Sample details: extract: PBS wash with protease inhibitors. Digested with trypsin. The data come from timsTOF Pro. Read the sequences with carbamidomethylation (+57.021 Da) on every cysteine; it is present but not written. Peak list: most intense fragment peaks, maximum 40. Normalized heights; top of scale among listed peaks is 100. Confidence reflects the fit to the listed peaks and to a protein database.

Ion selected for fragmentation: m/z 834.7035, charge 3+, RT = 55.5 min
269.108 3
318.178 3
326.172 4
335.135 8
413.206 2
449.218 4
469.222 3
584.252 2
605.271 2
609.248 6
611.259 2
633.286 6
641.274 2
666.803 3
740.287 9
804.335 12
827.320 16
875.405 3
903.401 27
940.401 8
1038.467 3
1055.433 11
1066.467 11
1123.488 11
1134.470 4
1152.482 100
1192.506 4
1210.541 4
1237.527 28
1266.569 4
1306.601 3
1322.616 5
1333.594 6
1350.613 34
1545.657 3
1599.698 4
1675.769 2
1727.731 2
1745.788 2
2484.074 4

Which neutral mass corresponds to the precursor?
2501.089 Da [(m/z − 1.00728) × 3].

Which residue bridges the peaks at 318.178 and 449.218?
The gap equals 131.040 and corresponds to methionine (M), which has a residue mass of 131.040.

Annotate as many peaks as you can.
318.18 -> y3 +GNK, 449.22 -> y4 +M, 609.25 -> y5 +C, 740.29 -> y6 +M, 827.32 -> y7 +S, 940.40 -> y8 +L, 1055.43 -> y9 +D, 1152.48 -> y10 +P, 633.29 -> y11^2 +L, 1599.70 -> y14 +YGN, 269.11 -> b2 +MH, 469.22 -> b4 +SI, 584.25 -> b5 +N(+0.98), 641.27 -> b6 +G, 804.34 -> b7 +Y, 903.40 -> b8 +V, 1066.47 -> b9 +Y, 1123.49 -> b10 +G, 1237.53 -> b11 +N, 1350.61 -> b12 +L, 1675.77 -> b15 +PDL, 1134.47 -> y10-18, 1333.59 -> b12-17, 666.80 -> b12-18^2, 1545.66 -> b14-17, 1745.79 -> b16-17, 875.41 -> a8, 1038.47 -> a9, 1322.62 -> a12, 326.17 -> int(LPD), 335.14 -> int(YGN)

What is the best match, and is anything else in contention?
1. MHSIN(+0.98)GYVYGNLPDLSMCMGNK [0.99]

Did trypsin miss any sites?
There are none.

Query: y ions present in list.
y3, y4, y5, y6, y7, y8, y9, y10, y11 and y14.

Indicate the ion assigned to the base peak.
m/z 1152.482 represents y10, namely the last 10 residues (PDLSMCMGNK), charge 1+.

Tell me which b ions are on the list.
b2, b4, b5, b6, b7, b8, b9, b10, b11, b12 and b15.